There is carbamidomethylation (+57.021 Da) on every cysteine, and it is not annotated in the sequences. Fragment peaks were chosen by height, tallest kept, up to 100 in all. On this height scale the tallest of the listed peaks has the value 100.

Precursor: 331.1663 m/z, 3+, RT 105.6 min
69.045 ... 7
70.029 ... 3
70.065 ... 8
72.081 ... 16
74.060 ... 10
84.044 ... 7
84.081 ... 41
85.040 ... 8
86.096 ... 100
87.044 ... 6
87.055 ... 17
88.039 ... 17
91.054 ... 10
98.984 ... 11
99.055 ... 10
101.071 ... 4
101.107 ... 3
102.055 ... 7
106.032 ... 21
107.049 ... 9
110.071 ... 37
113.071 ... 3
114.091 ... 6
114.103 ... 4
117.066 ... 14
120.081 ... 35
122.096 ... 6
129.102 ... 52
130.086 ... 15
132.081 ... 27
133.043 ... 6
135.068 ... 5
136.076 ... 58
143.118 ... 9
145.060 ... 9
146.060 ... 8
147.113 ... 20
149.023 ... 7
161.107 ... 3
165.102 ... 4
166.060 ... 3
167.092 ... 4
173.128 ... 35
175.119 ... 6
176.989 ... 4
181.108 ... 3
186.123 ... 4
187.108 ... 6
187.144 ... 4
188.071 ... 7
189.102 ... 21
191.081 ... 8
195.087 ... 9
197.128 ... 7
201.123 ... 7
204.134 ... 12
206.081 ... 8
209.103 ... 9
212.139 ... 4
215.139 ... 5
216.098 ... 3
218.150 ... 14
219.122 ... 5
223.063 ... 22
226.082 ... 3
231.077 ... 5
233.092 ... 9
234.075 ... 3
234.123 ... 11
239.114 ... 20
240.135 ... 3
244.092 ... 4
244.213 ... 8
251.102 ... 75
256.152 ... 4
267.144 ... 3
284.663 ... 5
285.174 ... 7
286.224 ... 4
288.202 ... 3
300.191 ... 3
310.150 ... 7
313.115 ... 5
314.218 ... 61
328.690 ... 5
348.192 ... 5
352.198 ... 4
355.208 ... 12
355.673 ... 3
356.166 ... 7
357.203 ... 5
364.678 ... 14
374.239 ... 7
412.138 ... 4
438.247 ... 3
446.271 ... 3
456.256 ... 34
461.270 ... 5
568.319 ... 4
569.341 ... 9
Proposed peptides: {"DYGSITHAK": "99%"}
Monoisotopic mass: 990.4771 Da; Error: +0.0 ppm; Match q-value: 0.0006; Order not fixed by the main ion series: D1-Y2
Assigned peaks:
147.113 → y1
74.060 → y1^2
218.150 → y2
355.208 → y3
456.256 → y4
569.341 → y5
285.174 → y5^2
328.690 → y6^2
357.203 → y7^2
129.102 → y1-H2O
130.086 → y1-NH3
201.123 → y2-NH3
438.247 → y4-H2O
348.192 → y7-H2O^2
88.039 → a1
251.102 → a2
310.150 → internal THA
352.198 → internal ITH
84.081 → imm. K-NH3
86.096 → imm. L/I
101.107 → imm. K
110.071 → imm. H
136.076 → imm. Y

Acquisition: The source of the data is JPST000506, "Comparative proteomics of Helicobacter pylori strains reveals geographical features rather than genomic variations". The sample: organism: Helicobacter pylori. Proteolysis was carried out with trypsin.